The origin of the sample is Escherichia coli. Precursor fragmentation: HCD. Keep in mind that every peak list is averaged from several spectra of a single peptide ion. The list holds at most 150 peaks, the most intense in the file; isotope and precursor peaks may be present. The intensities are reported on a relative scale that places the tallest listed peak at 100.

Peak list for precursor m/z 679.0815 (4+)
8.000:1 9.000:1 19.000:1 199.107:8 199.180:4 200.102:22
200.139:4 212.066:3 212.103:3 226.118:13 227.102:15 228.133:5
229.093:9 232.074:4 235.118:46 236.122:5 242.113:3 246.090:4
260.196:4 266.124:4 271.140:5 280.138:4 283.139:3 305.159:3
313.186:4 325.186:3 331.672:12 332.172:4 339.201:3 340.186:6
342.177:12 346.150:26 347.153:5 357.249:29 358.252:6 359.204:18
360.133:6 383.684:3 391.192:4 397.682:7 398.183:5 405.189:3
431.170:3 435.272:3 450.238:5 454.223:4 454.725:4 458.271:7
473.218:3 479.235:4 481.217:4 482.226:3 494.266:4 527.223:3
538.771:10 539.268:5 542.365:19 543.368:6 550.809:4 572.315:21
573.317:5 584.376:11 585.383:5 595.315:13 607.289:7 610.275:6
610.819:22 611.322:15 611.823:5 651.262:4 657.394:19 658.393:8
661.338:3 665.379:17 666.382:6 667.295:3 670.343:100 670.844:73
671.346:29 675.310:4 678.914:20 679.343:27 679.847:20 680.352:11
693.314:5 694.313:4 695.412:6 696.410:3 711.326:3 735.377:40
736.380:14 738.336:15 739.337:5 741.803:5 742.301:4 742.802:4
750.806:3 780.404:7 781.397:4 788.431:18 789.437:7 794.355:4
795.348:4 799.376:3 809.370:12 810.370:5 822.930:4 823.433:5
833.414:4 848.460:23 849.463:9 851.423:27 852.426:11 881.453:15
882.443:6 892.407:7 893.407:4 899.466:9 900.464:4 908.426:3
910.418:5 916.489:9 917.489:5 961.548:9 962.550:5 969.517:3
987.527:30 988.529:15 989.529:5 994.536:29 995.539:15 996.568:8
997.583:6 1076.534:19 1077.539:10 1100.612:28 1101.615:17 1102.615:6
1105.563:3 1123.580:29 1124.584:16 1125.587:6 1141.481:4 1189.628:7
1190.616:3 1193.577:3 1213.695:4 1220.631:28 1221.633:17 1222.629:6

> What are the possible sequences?
AQAAHQMATC[Carbamidomethyl]AMNNILAQMN[Deamidated]GKPLK - secure

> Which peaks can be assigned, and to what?
y9+ 987.527
y3+ 357.249
y10+ 1100.612
b2+ 200.102
y6+ 657.394
y5+ 542.365
y7+ 788.431
y10+ isotope 1101.615
y9+ isotope 988.529
b7+ 738.336
b4+ 342.177
b8+ 809.370
y8-NH3+ 899.466
y8+ 916.489
y6+ isotope 658.393
b9-H2O+ 892.407
y7+ isotope 789.437
b6+ 607.289
y10+ 2nd isotope 1102.615
y3+ isotope 358.252
y5+ isotope 543.368
int(MNN) 360.133
b9+ 910.418
y9+ 2nd isotope 989.529
b7+ isotope 739.337
b3+ 271.140
y8-NH3++ 450.238
b14-H2O++ 741.803
y8+ isotope 917.489
b8+ isotope 810.370
y11+ 1213.695
y8-NH3+ isotope 900.464
b9-H2O+ isotope 893.407
y9++ 494.266
b14-H2O++ isotope 742.301
b5+ 479.235
y10++ 550.809
b11+ 1141.481
y2+ 260.196
int(LAQ) 313.186
int(AAH) 280.138
b14-H2O++ 2nd isotope 742.802
int(MNNI) 473.218
int(AMNN) 431.170
b8++ 405.189
b14++ 750.806